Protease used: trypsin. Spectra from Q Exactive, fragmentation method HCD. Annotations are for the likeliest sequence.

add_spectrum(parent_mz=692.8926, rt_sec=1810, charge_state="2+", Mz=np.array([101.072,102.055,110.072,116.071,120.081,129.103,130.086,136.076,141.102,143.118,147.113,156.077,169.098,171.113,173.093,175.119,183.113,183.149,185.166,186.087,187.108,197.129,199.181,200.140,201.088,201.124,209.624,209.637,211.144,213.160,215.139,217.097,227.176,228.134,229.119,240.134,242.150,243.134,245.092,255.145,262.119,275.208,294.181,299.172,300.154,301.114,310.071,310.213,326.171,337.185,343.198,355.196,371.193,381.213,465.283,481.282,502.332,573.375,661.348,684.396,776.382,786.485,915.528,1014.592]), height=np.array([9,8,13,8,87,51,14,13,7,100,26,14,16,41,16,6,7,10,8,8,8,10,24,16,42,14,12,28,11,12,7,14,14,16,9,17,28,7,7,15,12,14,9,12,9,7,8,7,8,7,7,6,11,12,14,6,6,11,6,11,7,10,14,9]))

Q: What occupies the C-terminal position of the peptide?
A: Lysine [K].

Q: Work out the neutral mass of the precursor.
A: By the relation M = (m/z − 1.00728) × 2, M is 1383.771 Da.

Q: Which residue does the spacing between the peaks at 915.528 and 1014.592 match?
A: Measured gap 99.064 versus residue mass 99.068: a match to valine (V).

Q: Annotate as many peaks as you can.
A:
| m/z | ion |
|---|---|
| 147.11 | y1 +K |
| 275.21 | y2 +K |
| 502.33 | y4 +NI |
| 573.38 | y5 +A |
| 786.49 | y7 +NV |
| 915.53 | y8 +E |
| 1014.59 | y9 +V |
| 171.11 | b2 +GI |
| 242.15 | b3 +A |
| 371.19 | b4 +E |
| 129.10 | y1-18 |
| 130.09 | y1-17 |
| 143.12 | a2 |
| 343.20 | a4 |
| 299.17 | internal-ANI |
| 300.15 | internal-AEV |
| 102.06 | imm E |

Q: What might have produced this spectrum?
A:
1) GIAEVENVANIKK	very strong, 99%

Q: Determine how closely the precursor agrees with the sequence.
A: -1.1 ppm, based on a calculated m/z of 692.8934.